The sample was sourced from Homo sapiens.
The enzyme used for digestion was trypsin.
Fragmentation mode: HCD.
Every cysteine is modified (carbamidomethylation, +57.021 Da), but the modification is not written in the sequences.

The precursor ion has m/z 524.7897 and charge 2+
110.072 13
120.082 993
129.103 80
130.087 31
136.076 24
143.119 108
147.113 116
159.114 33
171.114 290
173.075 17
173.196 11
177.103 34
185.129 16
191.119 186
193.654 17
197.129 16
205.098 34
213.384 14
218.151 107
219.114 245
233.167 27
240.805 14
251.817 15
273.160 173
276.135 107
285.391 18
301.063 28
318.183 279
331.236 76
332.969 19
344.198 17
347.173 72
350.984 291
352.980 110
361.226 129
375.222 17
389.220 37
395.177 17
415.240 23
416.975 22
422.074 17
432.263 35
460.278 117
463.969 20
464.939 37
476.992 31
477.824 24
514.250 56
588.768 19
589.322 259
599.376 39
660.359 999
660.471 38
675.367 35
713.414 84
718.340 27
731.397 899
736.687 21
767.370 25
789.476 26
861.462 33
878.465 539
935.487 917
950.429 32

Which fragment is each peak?
y1+ (147.113) | y2+ (218.151) | y3+ (331.236) | y4+ (460.278) | y5+ (589.322) | y6+ (660.359) | y7+ (731.397) | y8+ (878.465) | y9+ (935.487) | b2+ (171.114) | b3+ (318.183) | b4+ (389.220) | b7+ (718.340) | y1-H2O+ (129.103) | y1-NH3+ (130.087) | a2+ (143.119) | a4+ (361.226) | internal-GF-CO (177.103) | internal-LA (185.129) | internal-FA-CO (191.119) | internal-GF (205.098) | internal-FA (219.114) | internal-GFA (276.135) | internal-GFAA (347.173) | F immonium (120.082)

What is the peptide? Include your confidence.
IGFAAEQ(+0.98)LAK
Certainty: secure